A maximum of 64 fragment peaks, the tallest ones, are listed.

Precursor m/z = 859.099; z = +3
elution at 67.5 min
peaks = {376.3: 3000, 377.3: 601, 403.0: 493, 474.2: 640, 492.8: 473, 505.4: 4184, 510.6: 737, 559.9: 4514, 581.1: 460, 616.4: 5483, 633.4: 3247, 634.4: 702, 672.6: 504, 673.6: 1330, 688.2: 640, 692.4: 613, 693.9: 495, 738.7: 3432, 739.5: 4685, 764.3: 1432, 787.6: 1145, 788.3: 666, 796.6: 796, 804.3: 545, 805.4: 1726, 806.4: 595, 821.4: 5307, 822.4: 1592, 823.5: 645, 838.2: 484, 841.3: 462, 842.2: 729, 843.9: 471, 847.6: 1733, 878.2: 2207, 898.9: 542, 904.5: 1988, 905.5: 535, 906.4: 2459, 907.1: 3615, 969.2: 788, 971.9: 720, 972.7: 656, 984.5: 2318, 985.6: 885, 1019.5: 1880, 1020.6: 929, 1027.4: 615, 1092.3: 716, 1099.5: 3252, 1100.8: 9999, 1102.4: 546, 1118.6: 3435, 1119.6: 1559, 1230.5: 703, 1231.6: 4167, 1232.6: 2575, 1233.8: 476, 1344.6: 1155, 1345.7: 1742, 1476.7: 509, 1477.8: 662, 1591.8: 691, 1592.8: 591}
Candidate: [TMT6plex]-AEDFIVDVINMDYGMQEK[TMT6plex]
Assignment confidence: 99%
Also possible: none found
Molecular formula: C108[13C]8H181N23[15N]2O36S2
Explained intensity: 79%
Backbone bonds with an ion: 14 of 17
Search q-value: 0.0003
Protein match: Deoxynucleoside triphosphate triphosphohydrolase SAMHD1 (SAMHD1, Q9Y3Z3)
Protein positions: 495-512
Order not fixed by the main ion series: A1-F4
Ion assignments:
1100.8: b17 2+
616.4: b9 2+
821.4: y5
559.9: b8 2+
505.4: y2
1231.6: b9
1118.6: b8
738.7: b11 2+
1099.5: y7
633.4: y3
376.3: y1
1232.6: b9 13C
906.4: b14 2+
984.5: y6
878.2: b13 2+
904.5: b6
1019.5: b7
1345.7: b10
805.4: b5
822.4: y5 13C
1119.6: b8 13C
764.3: y4
673.6: b10 2+
1344.6: y9
787.6: b12-H2O 2+
1020.6: b7 13C
985.6: y6 13C
796.6: b12 2+
971.9: b15 2+
1230.5: y8
634.4: y3 13C
1591.8: b12
692.4: b4
377.3: y1 13C
806.4: b5 13C
1592.8: b12 13C
905.5: b6 13C
1476.7: b11
492.8: y6 2+

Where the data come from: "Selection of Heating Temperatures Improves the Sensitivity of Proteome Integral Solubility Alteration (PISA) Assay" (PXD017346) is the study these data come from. Taxon: Homo sapiens. Conditions of this sample: material: cell line lysate. The digestion used trypsin. Instrument and fragmentation method: Orbitrap Fusion, CID. The fragment scans are low resolution (about ±0.5 m/z).